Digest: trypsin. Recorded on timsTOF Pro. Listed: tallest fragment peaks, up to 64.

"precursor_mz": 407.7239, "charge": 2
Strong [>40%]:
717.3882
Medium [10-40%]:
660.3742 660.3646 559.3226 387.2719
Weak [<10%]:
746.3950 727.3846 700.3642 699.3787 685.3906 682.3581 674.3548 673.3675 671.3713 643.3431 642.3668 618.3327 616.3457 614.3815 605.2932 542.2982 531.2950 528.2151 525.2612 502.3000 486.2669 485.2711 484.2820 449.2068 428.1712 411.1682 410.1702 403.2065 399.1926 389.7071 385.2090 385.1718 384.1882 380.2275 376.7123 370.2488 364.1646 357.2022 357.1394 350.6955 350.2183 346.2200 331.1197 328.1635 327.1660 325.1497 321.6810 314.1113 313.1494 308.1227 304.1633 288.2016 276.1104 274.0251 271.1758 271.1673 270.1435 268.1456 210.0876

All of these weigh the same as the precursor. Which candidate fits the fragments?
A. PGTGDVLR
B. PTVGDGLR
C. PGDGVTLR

Answer: A
How many b and y ions match? 8 for A, 3 for B and 3 for C.

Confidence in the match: 99%
Annotation: {"y(2)-17": 271.18, "y(2)": 288.20, "b(4)": 313.15, "y(6)-18^2": 321.68, "y(3)-17": 370.25, "internal GDVL": 385.21, "y(3)": 387.27, "b(5)-18": 410.17, "b(5)": 428.17, "y(4)-18": 484.28, "y(4)-17": 485.27, "y(4)": 502.30, "y(5)-17": 542.30, "y(5)": 559.32, "y(6)-18": 642.37, "y(6)-17": 643.34, "y(6)": 660.36, "y(7)-18": 699.38, "y(7)-17": 700.36, "y(7)": 717.39}